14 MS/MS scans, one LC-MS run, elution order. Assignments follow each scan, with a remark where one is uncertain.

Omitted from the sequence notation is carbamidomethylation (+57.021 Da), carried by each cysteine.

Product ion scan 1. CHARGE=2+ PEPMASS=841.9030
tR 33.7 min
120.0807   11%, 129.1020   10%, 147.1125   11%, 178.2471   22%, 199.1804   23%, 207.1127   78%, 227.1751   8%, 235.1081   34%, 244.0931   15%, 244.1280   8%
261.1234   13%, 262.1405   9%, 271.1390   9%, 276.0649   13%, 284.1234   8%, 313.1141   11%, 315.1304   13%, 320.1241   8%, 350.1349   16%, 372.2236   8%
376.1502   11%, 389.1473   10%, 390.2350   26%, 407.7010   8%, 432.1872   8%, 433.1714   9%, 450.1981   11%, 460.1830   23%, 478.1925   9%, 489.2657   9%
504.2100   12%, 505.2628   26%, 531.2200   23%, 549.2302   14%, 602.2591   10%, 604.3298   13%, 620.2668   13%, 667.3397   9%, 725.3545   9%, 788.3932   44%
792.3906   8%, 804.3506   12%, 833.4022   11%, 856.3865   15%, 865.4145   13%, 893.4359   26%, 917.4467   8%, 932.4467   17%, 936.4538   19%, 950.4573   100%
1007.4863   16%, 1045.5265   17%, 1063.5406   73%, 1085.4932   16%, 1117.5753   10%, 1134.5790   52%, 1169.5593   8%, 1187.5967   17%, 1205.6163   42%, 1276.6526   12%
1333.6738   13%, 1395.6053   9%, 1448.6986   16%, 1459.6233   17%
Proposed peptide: SFDGAAALGSW(ox)VDKDK
Estimated confidence: 75%
Neutral mass: 1681.791 Da
Fragment matches: y8 = 950.46; a2 = 207.11; y9 = 1063.54; y10 = 1134.58; y6-H2O = 788.39; y11 = 1205.62; b2 = 235.11; y7 = 893.44; y4 = 505.26; y3 = 390.24; b5-H2O = 460.18; b6-H2O = 531.22; y11-H2O = 1187.60; y8-H2O = 932.45; y9-H2O = 1045.53; y14 = 1448.70; b3 = 350.13; int DGA = 244.09; b6 = 549.23; y13 = 1333.67; b7 = 620.27; y5 = 604.33; int DGAA = 315.13; int SW(ox)VD = 504.21; y12 = 1276.65; imm F = 120.08; a5 = 450.20; y1 = 147.11; b4-H2O = 389.15; y1-H2O = 129.10; b7-H2O = 602.26; y2 = 262.14; b5 = 478.19; y13++ = 667.34; int GAAA = 271.14; y3-H2O = 372.22; y2-H2O = 244.13; int FDG = 320.12

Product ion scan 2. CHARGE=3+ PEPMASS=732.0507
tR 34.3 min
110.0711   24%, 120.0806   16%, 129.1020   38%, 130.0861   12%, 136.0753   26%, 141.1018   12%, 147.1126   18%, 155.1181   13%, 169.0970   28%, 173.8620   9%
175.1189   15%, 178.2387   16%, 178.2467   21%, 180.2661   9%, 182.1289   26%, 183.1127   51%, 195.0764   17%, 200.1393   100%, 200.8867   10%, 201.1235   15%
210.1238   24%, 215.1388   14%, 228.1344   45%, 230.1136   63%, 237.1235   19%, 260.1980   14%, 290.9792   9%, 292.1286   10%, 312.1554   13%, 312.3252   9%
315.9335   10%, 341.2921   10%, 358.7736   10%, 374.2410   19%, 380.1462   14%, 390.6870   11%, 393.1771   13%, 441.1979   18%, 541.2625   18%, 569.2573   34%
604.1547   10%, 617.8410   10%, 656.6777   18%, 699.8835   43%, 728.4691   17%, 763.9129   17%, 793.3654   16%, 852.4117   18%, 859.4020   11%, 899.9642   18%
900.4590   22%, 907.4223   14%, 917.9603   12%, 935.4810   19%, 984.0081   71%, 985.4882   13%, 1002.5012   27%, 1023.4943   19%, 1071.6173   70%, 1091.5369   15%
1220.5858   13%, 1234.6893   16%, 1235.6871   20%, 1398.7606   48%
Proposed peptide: QVPAE(me)EGAPTDNKDIQLNLK
Estimated confidence: 20%
Alternatives: QVPAEE(me)GAPTDNKDIQLNLK (20%)
Same sequence; the site is what is uncertain.
Neutral mass: 2193.130 Da
Fragment matches, taking the likeliest candidate: a2 = 200.14; y18++ = 984.01; y12 = 1398.76; b2 = 228.13; y12++ = 699.88; y1-H2O = 129.10; int PAE(me)EGA = 569.26; b2-H2O = 210.12; y16++ isotope = 900.46; y17++ = 935.48; y3 = 374.24; int PAE(me)E = 441.20; y16++ = 899.96; y1 = 147.11; y14++ = 763.91; y6 = 728.47; y2 = 260.20; int PAE(me) = 312.16; y1-NH3 = 130.09

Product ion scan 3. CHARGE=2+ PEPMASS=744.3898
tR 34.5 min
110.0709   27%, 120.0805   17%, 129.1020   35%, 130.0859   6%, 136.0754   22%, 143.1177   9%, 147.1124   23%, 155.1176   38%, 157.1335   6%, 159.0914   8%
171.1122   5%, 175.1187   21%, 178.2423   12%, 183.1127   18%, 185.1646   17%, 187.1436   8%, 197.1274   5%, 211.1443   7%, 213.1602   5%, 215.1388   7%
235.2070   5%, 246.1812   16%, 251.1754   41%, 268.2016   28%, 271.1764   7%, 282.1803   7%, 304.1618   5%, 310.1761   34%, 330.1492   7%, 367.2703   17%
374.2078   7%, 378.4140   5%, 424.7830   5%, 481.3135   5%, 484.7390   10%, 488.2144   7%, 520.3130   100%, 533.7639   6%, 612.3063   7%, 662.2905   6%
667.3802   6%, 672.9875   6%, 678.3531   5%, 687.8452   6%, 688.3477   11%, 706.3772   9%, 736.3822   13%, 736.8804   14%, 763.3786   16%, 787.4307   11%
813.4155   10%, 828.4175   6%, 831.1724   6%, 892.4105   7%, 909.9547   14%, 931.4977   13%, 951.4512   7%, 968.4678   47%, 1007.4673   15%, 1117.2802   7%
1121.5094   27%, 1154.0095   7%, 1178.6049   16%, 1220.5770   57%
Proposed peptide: (+26)-IKVNGEDADPLYK
Estimated confidence: 85%
Monoisotopic mass: 1486.7668 Da
Error: -1.1 ppm
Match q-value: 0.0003
Neutral mass: 1486.765 Da
Fragment matches: y4 = 520.31; y11 = 1220.58; b9 = 968.47; b2-NH3 = 251.18; y1-H2O = 129.10; y2 = 310.18; b2 = 268.20; y10 = 1121.51; y1 = 147.11; imm Y = 136.08; b3 = 367.27; b11 = 1178.60; y9 = 1007.47; b9++ = 484.74; y6 = 706.38; int PL = 211.14; int PLY = 374.21; y1-NH3 = 130.09; b6 = 667.38; b4 = 481.31

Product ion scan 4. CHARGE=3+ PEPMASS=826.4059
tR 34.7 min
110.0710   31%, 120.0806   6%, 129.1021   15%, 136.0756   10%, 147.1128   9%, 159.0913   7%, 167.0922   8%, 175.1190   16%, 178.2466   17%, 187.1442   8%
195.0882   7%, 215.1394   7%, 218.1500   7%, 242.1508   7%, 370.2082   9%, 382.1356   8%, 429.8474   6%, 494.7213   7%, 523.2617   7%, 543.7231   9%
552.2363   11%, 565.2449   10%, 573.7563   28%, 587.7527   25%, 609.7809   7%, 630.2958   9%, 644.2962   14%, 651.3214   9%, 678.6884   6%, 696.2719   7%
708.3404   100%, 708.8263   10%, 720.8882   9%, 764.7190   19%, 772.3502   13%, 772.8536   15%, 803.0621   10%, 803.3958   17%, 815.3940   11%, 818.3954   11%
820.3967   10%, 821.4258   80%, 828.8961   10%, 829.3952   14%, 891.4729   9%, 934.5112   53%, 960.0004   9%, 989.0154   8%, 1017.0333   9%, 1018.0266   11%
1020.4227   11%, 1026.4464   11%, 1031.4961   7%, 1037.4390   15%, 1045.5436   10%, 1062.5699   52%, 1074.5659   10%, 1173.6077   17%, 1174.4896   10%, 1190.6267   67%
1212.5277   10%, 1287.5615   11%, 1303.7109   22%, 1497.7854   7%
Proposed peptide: AN(deam)GSNGGHNGLGHIQQLIGQNYAR
Estimated confidence: 65%
Alternatives: ANGSN(deam)GGHNGLGHIQQLIGQNYAR (30%)
Same sequence; the site is what is uncertain.
Neutral mass: 2476.196 Da
Fragment matches, taking the likeliest candidate: y6 = 708.34; y7 = 821.43; y10 = 1190.63; y8 = 934.51; y9 = 1062.57; imm H = 110.07; b13++ = 587.75; y11 = 1303.71; y10-NH3 = 1173.61; y1 = 175.12; b16++ isotope = 772.85; b12 = 1037.44; b14++ = 644.30; b17++ isotope = 829.40; b16++ = 772.35; b13 = 1174.49; y9-NH3 = 1045.54; precursor-H2O+++ = 820.40; b17++ = 828.90; imm Y = 136.08; y5 = 651.32; y17++ = 960.00; y12++ = 720.89; int IQQ = 370.21; y19++ = 1017.03; y16++ = 891.47; int GH-CO = 167.09; y13 = 1497.79; int GH = 195.09; b8 = 696.27; int IQ = 242.15; y4 = 523.26

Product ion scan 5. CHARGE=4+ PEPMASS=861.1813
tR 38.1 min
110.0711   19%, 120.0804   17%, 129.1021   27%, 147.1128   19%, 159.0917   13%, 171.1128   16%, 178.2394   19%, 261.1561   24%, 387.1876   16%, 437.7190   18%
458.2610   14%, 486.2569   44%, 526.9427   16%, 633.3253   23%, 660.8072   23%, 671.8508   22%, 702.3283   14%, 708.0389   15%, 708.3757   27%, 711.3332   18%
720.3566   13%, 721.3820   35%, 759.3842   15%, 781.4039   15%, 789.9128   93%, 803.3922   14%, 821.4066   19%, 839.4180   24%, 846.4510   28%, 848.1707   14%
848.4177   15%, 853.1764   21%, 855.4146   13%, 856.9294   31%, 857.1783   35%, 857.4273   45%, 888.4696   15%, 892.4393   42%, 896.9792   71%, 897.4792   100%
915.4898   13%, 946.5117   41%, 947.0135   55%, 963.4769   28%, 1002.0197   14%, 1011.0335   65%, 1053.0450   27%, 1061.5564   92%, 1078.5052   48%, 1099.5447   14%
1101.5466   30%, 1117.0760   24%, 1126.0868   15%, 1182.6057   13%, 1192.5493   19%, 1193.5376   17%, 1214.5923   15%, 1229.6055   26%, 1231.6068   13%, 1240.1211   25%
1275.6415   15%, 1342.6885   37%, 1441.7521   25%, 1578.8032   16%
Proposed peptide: (ac)-KSEVFSTAADNQTEVTIHVLQGERPMAAQNK
Estimated confidence: 75%
Neutral mass: 3440.696 Da
Fragment matches: y16++ isotope = 897.48; y14++ = 789.91; y19++ = 1061.56; y16++ = 896.98; y18++ = 1011.03; y17++ isotope = 947.01; b10 = 1078.51; precursor-NH3++++ 2nd isotope = 857.43; b4 = 486.26; b8 = 892.44; y17++ = 946.51; y12 = 1342.69; precursor-NH3++++ isotope = 857.18; y13++ = 721.38; precursor-NH3++++ = 856.93; y10 = 1101.55; b9 = 963.48; y15++ = 846.45; y19-NH3++ = 1053.05; y1-H2O = 129.10; y19+++ isotope = 708.38; y11 = 1229.61; y13 = 1441.75; y22++ = 1240.12; y2 = 261.16; y20-NH3++ = 1117.08; b5 = 633.33; b12++ = 660.81; y12++ = 671.85; b7 = 821.41; b11 = 1192.55; imm H = 110.07; y1 = 147.11; b13++ = 711.33; b8-H2O++ = 437.72; imm F = 120.08; y14+++ = 526.94; b1 = 171.11; y14 = 1578.80; b3 = 387.19; y7 = 759.38; y19+++ = 708.04; y14-NH3++ = 781.40; y23++ = 1275.64; y16-NH3++ = 888.47; b13-H2O++ = 702.33; a4 = 458.26; y18-H2O++ = 1002.02; b7-H2O = 803.39; b6 = 720.36; y21++ = 1182.61; y22-NH3++ = 1231.61; y8 = 915.49

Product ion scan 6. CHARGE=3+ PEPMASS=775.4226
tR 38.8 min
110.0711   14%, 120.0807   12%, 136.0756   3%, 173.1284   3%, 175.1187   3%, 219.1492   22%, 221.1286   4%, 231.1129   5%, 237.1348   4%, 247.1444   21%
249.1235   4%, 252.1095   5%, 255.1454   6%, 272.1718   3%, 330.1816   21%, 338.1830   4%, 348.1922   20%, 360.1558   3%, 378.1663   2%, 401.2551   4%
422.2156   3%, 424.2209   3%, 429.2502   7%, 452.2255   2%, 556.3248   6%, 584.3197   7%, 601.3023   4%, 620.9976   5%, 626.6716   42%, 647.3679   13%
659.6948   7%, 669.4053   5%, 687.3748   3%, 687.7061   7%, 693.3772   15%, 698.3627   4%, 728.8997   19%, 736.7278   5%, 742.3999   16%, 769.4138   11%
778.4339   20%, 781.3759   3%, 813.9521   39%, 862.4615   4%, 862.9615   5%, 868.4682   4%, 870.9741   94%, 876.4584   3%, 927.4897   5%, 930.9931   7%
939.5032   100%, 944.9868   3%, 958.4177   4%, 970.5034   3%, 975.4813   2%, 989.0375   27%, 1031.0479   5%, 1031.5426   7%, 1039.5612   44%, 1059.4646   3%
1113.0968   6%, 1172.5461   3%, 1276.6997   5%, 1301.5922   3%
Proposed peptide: VFTVHNAVYPLREEVANLPR
Estimated confidence: 99%
Elemental formula: C106H166N30O29
Monoisotopic mass: 2323.2437 Da
Error: +1.0 ppm
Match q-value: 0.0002
Neutral mass: 2323.246 Da
Fragment matches: y16++ = 939.50; y15++ = 870.97; y18++ = 1039.56; y14++ = 813.95; y17++ = 989.04; a2 = 219.15; b2 = 247.14; b3-H2O = 330.18; y13++ = 778.43; b3 = 348.19; y12++ = 728.90; y19+++ = 742.40; y18+++ = 693.38; imm H = 110.07; y11++ = 647.37; imm F = 120.08; y18-NH3++ isotope = 1031.54; b4-H2O = 429.25; y16-NH3++ = 930.99; y17+++ = 659.69; b5 = 584.32; y19++ = 1113.10; a5 = 556.32; y2-NH3 = 255.15; int FT-H2O = 231.11; int HN = 252.11; y6 = 669.41; y11-NH3 = 1276.70; y15-NH3++ isotope = 862.96; y8 = 927.49; y18-NH3++ = 1031.05; int FT = 249.12; b6 = 698.36; b8 = 868.47; int FT-CO = 221.13; y15-NH3++ = 862.46; int VH = 237.13; int TVH = 338.18; y2 = 272.17; b17++ = 970.50; imm Y = 136.08; int VHNA = 422.22; y1 = 175.12; int TVHN = 452.23

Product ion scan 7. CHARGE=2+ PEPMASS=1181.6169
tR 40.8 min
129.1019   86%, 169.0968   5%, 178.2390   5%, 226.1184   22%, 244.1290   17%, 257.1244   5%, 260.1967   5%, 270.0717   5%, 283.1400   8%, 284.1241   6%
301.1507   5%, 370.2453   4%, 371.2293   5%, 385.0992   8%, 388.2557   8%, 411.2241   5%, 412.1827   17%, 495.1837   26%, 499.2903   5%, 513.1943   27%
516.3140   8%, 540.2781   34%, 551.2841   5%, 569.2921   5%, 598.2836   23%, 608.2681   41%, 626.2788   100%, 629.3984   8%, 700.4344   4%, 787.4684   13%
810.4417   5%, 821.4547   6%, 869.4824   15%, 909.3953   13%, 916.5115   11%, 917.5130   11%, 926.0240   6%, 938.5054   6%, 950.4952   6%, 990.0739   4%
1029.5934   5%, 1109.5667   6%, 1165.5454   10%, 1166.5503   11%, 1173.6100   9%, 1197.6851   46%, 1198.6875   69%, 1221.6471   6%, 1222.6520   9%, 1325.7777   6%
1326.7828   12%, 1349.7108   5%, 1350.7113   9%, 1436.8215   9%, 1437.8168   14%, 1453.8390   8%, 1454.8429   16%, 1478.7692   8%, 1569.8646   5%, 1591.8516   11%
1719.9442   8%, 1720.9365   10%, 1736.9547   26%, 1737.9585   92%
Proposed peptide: DN(-nh3)GDKIPADQKPAIESALQQLK
Estimated confidence: 70%
Neutral mass: 2361.219 Da
Fragment matches: b6 = 626.28; y1-H2O = 129.10; y11 = 1197.69; b6-H2O = 608.27; int PADQK = 540.28; b5 = 513.19; b5-H2O = 495.18; y16 = 1736.95; a6 = 598.28; int DK = 244.13; int PADQ = 412.18; y13-NH3 isotope = 1437.82; y7 = 787.47; b9 = 909.40; b11 isotope = 1166.55; y8 isotope = 917.51; y8 = 916.51; b11 = 1165.55; y13-NH3 = 1436.82; y13 = 1453.84; y4 = 516.31; y5 = 629.40; y3 = 388.26; b4 = 385.10; y12 = 1325.78; int PAD = 284.12; y2 = 260.20; y3-NH3 = 371.23; int GDK = 301.15; int PAIESA = 569.29; y4-NH3 = 499.29; y9 = 1029.59; int PA = 169.10; b3 = 270.07; int QQ = 257.12; int PAIE = 411.22; y6 = 700.43; y3-H2O = 370.25

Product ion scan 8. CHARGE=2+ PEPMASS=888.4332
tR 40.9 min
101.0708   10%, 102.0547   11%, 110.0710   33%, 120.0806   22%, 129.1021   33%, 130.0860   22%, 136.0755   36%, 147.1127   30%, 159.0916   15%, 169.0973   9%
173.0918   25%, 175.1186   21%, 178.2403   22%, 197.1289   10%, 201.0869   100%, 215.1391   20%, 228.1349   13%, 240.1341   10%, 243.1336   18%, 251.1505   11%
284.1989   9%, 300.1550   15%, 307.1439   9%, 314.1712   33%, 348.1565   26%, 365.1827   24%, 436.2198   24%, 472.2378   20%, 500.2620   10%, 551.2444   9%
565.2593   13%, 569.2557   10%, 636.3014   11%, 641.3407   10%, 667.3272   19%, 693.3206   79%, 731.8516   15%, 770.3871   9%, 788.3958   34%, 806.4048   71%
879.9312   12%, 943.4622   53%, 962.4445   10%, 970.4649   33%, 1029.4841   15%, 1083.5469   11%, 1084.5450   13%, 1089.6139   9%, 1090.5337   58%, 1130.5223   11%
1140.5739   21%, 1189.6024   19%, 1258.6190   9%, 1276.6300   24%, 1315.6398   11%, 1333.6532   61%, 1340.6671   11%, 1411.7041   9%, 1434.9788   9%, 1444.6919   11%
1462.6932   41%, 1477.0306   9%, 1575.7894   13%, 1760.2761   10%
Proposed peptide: AELEGSVFHLGAEAW(diox)K
Estimated confidence: 90%
Elemental formula: C80H118N20O26
Monoisotopic mass: 1774.8526 Da
Error: -0.4 ppm
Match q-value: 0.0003
Neutral mass: 1774.852 Da
Fragment matches: b2 = 201.09; y6 = 693.32; y7 = 806.40; y12 = 1333.65; y9 = 1090.53; y8 = 943.46; y13 = 1462.69; y14++ = 788.40; imm H = 110.07; y1-H2O = 129.10; b3 = 314.17; b9 = 970.46; y1 = 147.11; y2-NH3 = 348.16; a2 = 173.09; y11 = 1276.63; y2 = 365.18; y3 = 436.22; y1-NH3 = 130.09; imm F = 120.08; b11 = 1140.57; y8++ = 472.24; int EL-CO = 215.14; y12++ = 667.33; y10 = 1189.60; int EL = 243.13; int LEG = 300.16; imm W = 159.09; y13++ = 731.85; y14 = 1575.79; y4 = 565.26; b10 isotope = 1084.55; b10 = 1083.55; y5 = 636.30; int HL = 251.15; y12-H2O = 1315.64; imm E = 102.05; y13-H2O = 1444.69; b6-H2O = 569.26; y11-H2O = 1258.62

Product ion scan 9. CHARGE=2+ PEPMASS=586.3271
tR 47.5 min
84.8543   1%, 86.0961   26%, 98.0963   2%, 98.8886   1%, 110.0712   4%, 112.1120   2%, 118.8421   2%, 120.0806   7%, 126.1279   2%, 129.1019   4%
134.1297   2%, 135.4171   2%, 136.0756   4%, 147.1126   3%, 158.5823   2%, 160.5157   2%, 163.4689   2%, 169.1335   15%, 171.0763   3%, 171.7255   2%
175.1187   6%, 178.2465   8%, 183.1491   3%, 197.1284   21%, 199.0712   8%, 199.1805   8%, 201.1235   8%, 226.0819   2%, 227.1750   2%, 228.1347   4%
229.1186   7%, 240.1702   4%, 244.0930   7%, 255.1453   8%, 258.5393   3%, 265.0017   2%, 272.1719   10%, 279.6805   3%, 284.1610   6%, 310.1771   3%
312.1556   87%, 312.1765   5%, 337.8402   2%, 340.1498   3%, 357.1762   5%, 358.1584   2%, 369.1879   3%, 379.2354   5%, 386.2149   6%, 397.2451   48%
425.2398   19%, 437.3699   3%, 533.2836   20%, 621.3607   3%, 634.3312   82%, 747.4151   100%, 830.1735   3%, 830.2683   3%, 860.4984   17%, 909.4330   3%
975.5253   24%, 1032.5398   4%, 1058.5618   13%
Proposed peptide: (+26)-LGDIITFNPR
Estimated confidence: 85%
Monoisotopic mass: 1170.6397 Da
Error: -0.1 ppm
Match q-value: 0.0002
Neutral mass: 1170.640 Da
Fragment matches: y6 = 747.42; b3 = 312.16; y5 = 634.33; a4 = 397.25; imm L/I = 86.10; y8 = 975.53; b2 = 197.13; y4 = 533.28; b4 = 425.24; y7 = 860.50; a2 = 169.13; y2 = 272.17; int DI-CO = 201.12; int II-CO = 199.18; y2-NH3 = 255.15; imm F = 120.08; int DI = 229.12; y3 = 386.21; a3 = 284.16; y1 = 175.12; y9 = 1032.54; y3-NH3 = 369.19; b6-H2O = 621.36; int II = 227.18; a1 = 112.11

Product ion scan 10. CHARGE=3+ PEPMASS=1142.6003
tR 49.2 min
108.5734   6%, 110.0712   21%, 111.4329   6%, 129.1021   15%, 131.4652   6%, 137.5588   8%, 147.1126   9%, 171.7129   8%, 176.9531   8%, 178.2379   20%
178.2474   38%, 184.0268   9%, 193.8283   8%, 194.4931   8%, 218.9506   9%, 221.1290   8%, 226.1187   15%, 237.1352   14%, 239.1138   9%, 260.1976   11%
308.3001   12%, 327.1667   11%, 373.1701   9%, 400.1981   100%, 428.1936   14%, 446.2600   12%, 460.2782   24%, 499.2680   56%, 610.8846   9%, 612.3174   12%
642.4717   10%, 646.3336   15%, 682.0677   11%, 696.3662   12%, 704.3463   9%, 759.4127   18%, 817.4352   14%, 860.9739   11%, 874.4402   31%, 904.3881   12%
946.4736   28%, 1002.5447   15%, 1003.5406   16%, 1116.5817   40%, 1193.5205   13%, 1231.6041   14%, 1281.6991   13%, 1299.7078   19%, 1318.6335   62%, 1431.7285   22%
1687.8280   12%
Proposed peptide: VYHVFLDKPVTPQTLQQISDGIELEDGE(me)IK
Estimated confidence: 50%
Alternatives: VYHVFLDKPVTPQTLQQISDGIELE(me)DGEIK (30%); VYHVFLDKPVTPQTLQQISDGIELED(me)GEIK (10%)
Same sequence; the site is what is uncertain.
Neutral mass: 3424.779 Da
Fragment matches, taking the likeliest candidate: b3 = 400.20; y12 = 1318.63; b4 = 499.27; y10 = 1116.58; b7 = 874.44; y8 = 946.47; y4 = 460.28; y13 = 1431.73; imm H = 110.07; b11 = 1299.71; b6 = 759.41; b8 isotope = 1003.54; b8 = 1002.54; b5 = 646.33; int PQ = 226.12; y1-H2O = 129.10; int HV = 237.14; y7 = 817.44; y11 = 1231.60; b11-H2O = 1281.70; y15 = 1687.83; int PQTLQQ = 696.37; y2 = 260.20; b15-H2O++ = 860.97; int TPQ = 327.17; y6 = 704.35; y1 = 147.11; int ISDG = 373.17

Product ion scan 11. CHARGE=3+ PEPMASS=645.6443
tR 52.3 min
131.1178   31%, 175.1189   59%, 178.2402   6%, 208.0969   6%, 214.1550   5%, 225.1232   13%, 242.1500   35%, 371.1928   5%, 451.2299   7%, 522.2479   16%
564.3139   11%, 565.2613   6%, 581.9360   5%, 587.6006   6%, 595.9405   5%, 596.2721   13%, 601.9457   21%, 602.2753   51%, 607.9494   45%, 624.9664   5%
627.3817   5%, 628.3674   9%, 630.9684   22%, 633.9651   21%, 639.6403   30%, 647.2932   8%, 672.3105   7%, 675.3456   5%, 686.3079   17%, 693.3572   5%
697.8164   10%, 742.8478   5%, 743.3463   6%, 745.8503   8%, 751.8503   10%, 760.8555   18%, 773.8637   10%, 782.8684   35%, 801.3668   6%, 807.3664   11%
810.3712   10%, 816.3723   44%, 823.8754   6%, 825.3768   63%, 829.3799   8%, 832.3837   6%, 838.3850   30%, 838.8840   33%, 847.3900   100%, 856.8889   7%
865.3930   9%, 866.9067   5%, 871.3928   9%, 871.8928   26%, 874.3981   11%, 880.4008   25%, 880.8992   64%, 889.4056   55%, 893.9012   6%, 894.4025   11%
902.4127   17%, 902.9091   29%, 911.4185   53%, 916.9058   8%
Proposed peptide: unassigned
Neutral mass: 1933.911 Da

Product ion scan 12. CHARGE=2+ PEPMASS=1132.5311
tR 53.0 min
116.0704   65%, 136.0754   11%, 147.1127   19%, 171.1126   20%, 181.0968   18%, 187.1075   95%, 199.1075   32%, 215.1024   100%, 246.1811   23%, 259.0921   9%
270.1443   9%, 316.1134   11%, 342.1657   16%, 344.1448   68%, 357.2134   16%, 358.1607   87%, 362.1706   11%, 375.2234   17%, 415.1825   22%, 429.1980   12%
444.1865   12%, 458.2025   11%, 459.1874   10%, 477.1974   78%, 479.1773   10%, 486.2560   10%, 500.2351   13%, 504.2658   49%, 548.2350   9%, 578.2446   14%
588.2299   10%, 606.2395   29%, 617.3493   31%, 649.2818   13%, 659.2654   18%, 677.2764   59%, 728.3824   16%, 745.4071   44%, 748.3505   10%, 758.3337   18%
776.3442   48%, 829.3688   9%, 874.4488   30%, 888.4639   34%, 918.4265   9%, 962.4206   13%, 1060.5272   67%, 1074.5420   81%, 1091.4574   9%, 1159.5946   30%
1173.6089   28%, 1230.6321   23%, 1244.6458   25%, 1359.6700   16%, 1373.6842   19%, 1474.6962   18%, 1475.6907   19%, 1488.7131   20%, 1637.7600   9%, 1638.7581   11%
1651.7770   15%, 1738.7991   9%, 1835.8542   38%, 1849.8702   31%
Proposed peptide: DVEAPTYDEAVWE(me)QIEEVK
Estimated confidence: 45%
Alternatives: DVE(me)APTYDEAVWEQIEEVK (20%); DVEAPTYDE(me)AVWEQIEEVK (15%); DVEAPTYD(me)EAVWEQIEEVK (5%)
Same sequence; the site is what is uncertain.
Neutral mass: 2263.048 Da
Fragment matches, taking the likeliest candidate: b2 = 215.10; a2 = 187.11; int EEV = 358.16; y8 = 1074.54; int PTYD = 477.20; b3 = 344.14; int PTYDEA = 677.28; y4 = 504.27; b7 = 776.34; y6 = 745.41; y7 = 888.46; int PT = 199.11; y5 = 617.35; y15 = 1849.87; int PTYDE = 606.24; y9 = 1173.61; y10 = 1244.65; y2 = 246.18; b4 = 415.18; y12 = 1488.71; int AV = 171.11; y1 = 147.11; y11 = 1373.68; b7-H2O = 758.33; int PT-H2O = 181.10; y3 = 375.22; y3-H2O = 357.21; y6-NH3 = 728.38; y13 = 1651.78; int QIEE = 500.24; imm Y = 136.08; int WE(me)Q = 458.20; int DEA = 316.11; int PTY = 362.17; a7 = 748.35; int YDEA = 479.18; y4-H2O = 486.26; b10 = 1091.46; int EE = 259.09; int APT = 270.14

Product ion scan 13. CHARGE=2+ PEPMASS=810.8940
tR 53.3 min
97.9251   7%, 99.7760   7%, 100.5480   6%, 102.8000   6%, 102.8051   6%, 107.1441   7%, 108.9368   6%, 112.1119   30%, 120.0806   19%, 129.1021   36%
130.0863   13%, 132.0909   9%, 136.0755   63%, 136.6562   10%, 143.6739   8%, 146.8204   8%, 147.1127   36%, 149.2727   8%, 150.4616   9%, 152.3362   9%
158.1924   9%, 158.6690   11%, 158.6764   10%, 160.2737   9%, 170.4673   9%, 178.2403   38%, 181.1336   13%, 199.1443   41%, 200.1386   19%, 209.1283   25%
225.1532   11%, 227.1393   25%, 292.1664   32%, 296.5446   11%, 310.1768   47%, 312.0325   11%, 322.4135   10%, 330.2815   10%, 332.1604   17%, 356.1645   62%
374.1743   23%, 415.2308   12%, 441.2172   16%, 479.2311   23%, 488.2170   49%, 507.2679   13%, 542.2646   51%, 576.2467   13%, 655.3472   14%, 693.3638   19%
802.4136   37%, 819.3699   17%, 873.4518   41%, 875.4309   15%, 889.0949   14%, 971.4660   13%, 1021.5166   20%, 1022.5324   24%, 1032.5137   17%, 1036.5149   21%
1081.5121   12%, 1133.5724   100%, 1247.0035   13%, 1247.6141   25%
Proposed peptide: (+26)-LSM(ox)NPYAFITMYK
Estimated confidence: 90%
Monoisotopic mass: 1619.7728 Da
Error: +0.4 ppm
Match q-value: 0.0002
Neutral mass: 1619.773 Da
Fragment matches: y9 = 1133.57; imm Y = 136.08; b3-H2O = 356.16; y4 = 542.26; b4 = 488.22; y2 = 310.18; a2 = 199.14; y7 = 873.45; y6 = 802.41; y1-H2O = 129.10; y1 = 147.11; y2-H2O = 292.17; a1 = 112.11; b2-H2O = 209.13; b2 = 227.14; y10 = 1247.61; int PYAF = 479.23; b3 = 374.17; y8 = 1036.51; int PYAFIT = 693.36; imm F = 120.08; int PYA = 332.16; b7 = 819.37; y3 = 441.22; y5 = 655.35; y1-NH3 = 130.09

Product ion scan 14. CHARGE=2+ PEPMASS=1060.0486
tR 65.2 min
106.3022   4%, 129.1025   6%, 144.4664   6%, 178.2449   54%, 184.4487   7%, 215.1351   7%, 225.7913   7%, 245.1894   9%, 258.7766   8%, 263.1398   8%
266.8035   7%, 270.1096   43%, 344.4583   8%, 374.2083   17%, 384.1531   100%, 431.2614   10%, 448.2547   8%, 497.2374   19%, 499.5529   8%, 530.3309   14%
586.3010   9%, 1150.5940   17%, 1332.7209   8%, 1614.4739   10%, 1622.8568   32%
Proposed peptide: (+26)-ENNLPIYVFNMDIVGNLK
Estimated confidence: 40%
Neutral mass: 2118.083 Da
Fragment matches: b3 = 384.15; b2 = 270.11; y14 = 1622.86; b4 = 497.24; y10 = 1150.59; int PIY = 374.21; y5 = 530.33; y4 = 431.26; int YV = 263.14; y1-H2O = 129.10

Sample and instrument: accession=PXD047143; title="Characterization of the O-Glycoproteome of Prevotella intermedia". The sample comes from Prevotella intermedia ATCC 25611 = DSM 20706. The digestion used trypsin. Note that the data were acquired on Orbitrap Fusion Lumos with HCD fragmentation.